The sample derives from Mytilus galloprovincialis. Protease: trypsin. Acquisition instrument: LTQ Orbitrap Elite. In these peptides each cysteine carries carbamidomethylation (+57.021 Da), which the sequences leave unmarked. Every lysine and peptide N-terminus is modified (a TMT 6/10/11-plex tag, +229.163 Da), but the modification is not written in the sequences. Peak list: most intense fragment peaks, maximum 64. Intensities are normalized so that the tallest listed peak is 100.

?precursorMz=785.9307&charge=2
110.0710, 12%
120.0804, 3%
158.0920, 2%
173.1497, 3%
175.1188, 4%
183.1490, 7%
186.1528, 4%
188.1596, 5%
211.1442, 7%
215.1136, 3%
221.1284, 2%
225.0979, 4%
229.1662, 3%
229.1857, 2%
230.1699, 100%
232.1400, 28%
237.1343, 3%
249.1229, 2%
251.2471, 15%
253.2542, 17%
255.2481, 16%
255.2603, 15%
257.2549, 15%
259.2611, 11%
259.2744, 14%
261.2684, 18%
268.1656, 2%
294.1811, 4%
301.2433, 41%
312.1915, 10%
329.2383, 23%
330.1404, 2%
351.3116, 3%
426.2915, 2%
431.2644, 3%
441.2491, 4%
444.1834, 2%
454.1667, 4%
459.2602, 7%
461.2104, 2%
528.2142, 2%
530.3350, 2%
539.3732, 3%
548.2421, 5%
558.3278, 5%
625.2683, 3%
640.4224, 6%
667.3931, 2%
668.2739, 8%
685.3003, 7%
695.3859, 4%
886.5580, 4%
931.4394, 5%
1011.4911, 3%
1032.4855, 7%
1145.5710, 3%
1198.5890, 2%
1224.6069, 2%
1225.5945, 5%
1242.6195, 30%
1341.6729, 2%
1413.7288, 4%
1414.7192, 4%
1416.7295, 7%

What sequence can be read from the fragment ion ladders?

Precursor m/z = 785.9307, charge = 2+, neutral mass = 1569.847 Da.

y ions: C-terminus first, starting mass water plus a proton (19.018):
y1 175.1188: +156.1010 = R
y2 232.1400: +57.0212 = G
y4 461.2104: +229.0704 = a gap consistent with D + N
y5 548.2421: +87.0317 = S
y6 685.3003: +137.0582 = H
y8 931.4394: +246.1391 = a gap consistent with F + V
y9 1032.4855: +101.0461 = T
y10 1145.5710: +113.0855 = L/I
y11 1242.6195: +97.0485 = P
From the end of the y ladder to the whole peptide (MH+): 328.23 = V with the terminal +229.16

Stepping through the b ions from the N-terminus, beginning from a proton (1.007):
b1 329.2383: +328.2310 = V with the terminal +229.16
b2 426.2915: +97.0532 = P
b3 539.3732: +113.0817 = L/I
b4 640.4224: +101.0492 = T
b6 886.5580: +246.1356 = a gap consistent with F + V

Partial sequence: VPLT[gap 246.1356]HS[gap 229.0704]GR. L is written for L/I.

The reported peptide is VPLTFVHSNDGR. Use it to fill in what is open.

- FV: calculated 246.137, observed 246.1356
- ND: calculated 229.070, observed 229.0704
The whole peptide comes to 1569.847 Da, against 1569.847 measured.

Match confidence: very high
Annotation: 175.1188 y1; 232.1400 y2; 461.2104 y4; 548.2421 y5; 685.3003 y6; 931.4394 y8; 1032.4855 y9; 1145.5710 y10; 1242.6195 y11; 329.2383 b1; 426.2915 b2; 539.3732 b3; 640.4224 b4; 886.5580 b6; 158.0920 y1-NH3; 215.1136 y2-NH3; 330.1404 y3-NH3; 444.1834 y4-NH3; 668.2739 y6-NH3; 1224.6069 y11-H2O; 1225.5945 y11-NH3; 301.2433 a1; 294.1811 internal-PLT-H2O; 312.1915 internal-PLT; 454.1667 internal-HSND; 459.2602 internal-PLTF; 558.3278 internal-PLTFV; 695.3859 internal-PLTFVH; 110.0710 imm H; 120.0804 imm F; 230.1699 cleaved tag